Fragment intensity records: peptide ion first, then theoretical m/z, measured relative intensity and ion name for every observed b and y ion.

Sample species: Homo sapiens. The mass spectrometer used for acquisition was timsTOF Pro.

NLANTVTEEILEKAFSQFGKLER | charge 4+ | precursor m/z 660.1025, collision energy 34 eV
(228.13,54) [b2]
(299.17,51) [b3]
(482.76,86) [y8²⁺]
(602.36,54) [y5]
(655.86,56) [y11²⁺]
(720.39,100) [y12²⁺]
(749.43,74) [y6]
(776.93,61) [y13²⁺]
(833.47,49) [y14²⁺]
(877.49,68) [y7]
(897.99,71) [y15²⁺]
(962.51,65) [y16²⁺]
(964.52,41) [y8]
(1013.04,54) [y17²⁺]
(1062.57,54) [y18²⁺]
(1111.59,60) [y9]
(1182.63,49) [y10]

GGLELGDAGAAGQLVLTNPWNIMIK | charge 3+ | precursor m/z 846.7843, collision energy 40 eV
(357.18,64) [b4]
(391.24,49) [y3]
(451.25,100) [y7²⁺]
(618.36,52) [y5]
(642.31,26) [b7]
(713.35,75) [b8]
(804.44,30) [y6]
(841.41,48) [b10]
(901.50,100) [y7]
(912.44,58) [b11]
(969.46,43) [b12]
(1006.54,18) [y19²⁺]
(1015.54,73) [y8]
(1097.52,28) [b13]
(1116.59,55) [y9]
(1212.65,45) [y23²⁺]
(1229.67,43) [y10]

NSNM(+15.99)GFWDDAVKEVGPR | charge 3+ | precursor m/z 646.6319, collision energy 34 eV
(316.13,100) [b3]
(428.26,79) [y4]
(543.28,85) [y10²⁺]
(557.30,71) [y5]
(636.32,69) [y11²⁺]
(667.25,55) [b6]
(685.40,63) [y6]
(709.86,68) [y12²⁺]
(738.37,92) [y13²⁺]
(784.47,46) [y7]
(811.89,99) [y14²⁺]
(855.50,66) [y8]
(970.53,55) [y9]

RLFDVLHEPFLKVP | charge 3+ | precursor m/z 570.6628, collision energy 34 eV
(441.25,47) [b7²⁺]
(505.77,45) [b8²⁺]
(532.29,86) [b4]
(554.30,100) [b9²⁺]
(603.39,30) [y5]
(627.84,87) [b10²⁺]
(631.36,12) [b5]
(684.38,51) [b11²⁺]
(744.44,71) [b6]
(881.50,29) [b7]
(1010.54,21) [b8]
(1079.62,5) [y9]

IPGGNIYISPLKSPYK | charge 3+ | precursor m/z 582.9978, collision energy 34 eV
(407.23,58) [y3]
(439.23,92) [b5]
(494.26,51) [y4]
(552.31,56) [b6]
(715.38,40) [b7]
(735.44,50) [y6]
(740.41,100) [y13²⁺]
(832.49,51) [y7]
(919.52,58) [y8]
(1032.61,9) [y9]

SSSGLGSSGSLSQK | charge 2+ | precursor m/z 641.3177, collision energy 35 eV
(319.12,100) [b4]
(362.20,71) [y3]
(475.29,76) [y4]
(576.26,62) [b7]
(706.37,76) [y7]
(793.41,46) [y8]
(850.43,89) [y9]
(963.51,41) [y10]
(1020.53,48) [y11]
(1107.56,35) [y12]

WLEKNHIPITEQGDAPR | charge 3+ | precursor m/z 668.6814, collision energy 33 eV
(272.17,54) [y2]
(279.16,5) [b4²⁺]
(343.21,62) [y3]
(461.25,38) [b7²⁺]
(509.78,63) [b8²⁺]
(515.26,49) [y5]
(542.28,99) [y10²⁺]
(598.82,100) [y11²⁺]
(643.32,45) [y6]
(745.39,35) [b12²⁺]
(772.36,29) [y7]
(788.42,38) [y14²⁺]
(808.41,37) [b6]
(852.94,53) [y15²⁺]
(873.41,37) [y8]
(909.48,56) [y16²⁺]
(921.49,35) [b7]
(1083.54,45) [y10]
(1575.82,5) [y14]

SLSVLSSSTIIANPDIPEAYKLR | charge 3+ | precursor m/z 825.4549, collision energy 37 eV
(288.16,48) [b3]
(387.22,36) [b4]
(438.75,63) [y7²⁺]
(495.29,37) [y8²⁺]
(500.31,38) [b5]
(587.34,5) [b6]
(601.33,57) [y10²⁺]
(658.35,99) [y11²⁺]
(693.87,90) [y12²⁺]
(750.41,32) [y13²⁺]
(806.96,33) [y14²⁺]
(857.48,59) [y15²⁺]
(862.45,38) [b9]
(876.49,28) [y7]
(901.00,57) [y16²⁺]
(944.51,49) [y17²⁺]
(988.03,62) [y18²⁺]
(989.58,38) [y8]
(1044.57,100) [y19²⁺]
(1088.62,11) [b11]
(1094.08,24) [b21²⁺]
(1094.10,21) [y20²⁺]
(1137.62,32) [y21²⁺]
(1159.66,41) [b12]
(1201.66,58) [y10]
(1315.70,18) [y11]
(1386.74,40) [y12]

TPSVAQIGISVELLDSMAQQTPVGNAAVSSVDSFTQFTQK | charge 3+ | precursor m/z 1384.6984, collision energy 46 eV
(376.22,83) [y3]
(385.21,49) [b4]
(523.29,58) [y4]
(584.30,43) [b6]
(651.35,73) [y5]
(697.39,63) [b7]
(752.39,77) [y6]
(754.41,53) [b8]
(867.49,52) [b9]
(893.93,34) [y17²⁺]
(986.49,63) [y8]
(991.99,78) [y19²⁺]
(1042.52,70) [y20²⁺]
(1053.59,50) [b11]
(1101.52,40) [y9]
(1106.55,54) [y21²⁺]
(1182.64,92) [b12]
(1206.10,77) [y23²⁺]
(1287.62,30) [y11]
(1372.65,100) [y26²⁺]
(1374.65,60) [y12]
(1408.80,53) [b14]
(1473.72,9) [y13]
(1544.76,8) [y14]

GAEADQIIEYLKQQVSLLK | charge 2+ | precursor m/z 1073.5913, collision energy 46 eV
(460.31,30) [y4]
(572.23,60) [b6]
(685.32,100) [b7]
(943.59,43) [y8]
(1090.51,19) [b10]
(1219.74,10) [y10]
(1348.78,36) [y11]

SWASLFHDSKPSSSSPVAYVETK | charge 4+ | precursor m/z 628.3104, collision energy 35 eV
(274.12,78) [b2]
(377.20,100) [y3]
(476.27,86) [y4]
(584.30,70) [y11²⁺]
(628.81,93) [b11²⁺]
(639.33,70) [y5]
(710.37,84) [y6]
(802.87,83) [b15²⁺]
(809.44,44) [y7]
(906.49,76) [y8]
(909.95,64) [y17²⁺]
(1080.56,54) [y10]
(1159.55,46) [b10]
(1351.67,51) [y13]

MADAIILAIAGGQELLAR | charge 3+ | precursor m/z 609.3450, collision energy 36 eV
(318.11,65) [b3]
(359.24,45) [y3]
(389.15,68) [b4]
(472.32,34) [y4]
(502.23,63) [b5]
(601.37,35) [y5]
(615.32,53) [b6]
(728.40,34) [b7]
(729.43,35) [y6]
(786.45,57) [y7]
(799.44,30) [b8]
(843.47,100) [y8]
(914.51,62) [y9]
(1027.59,44) [y10]
(1098.63,34) [y11]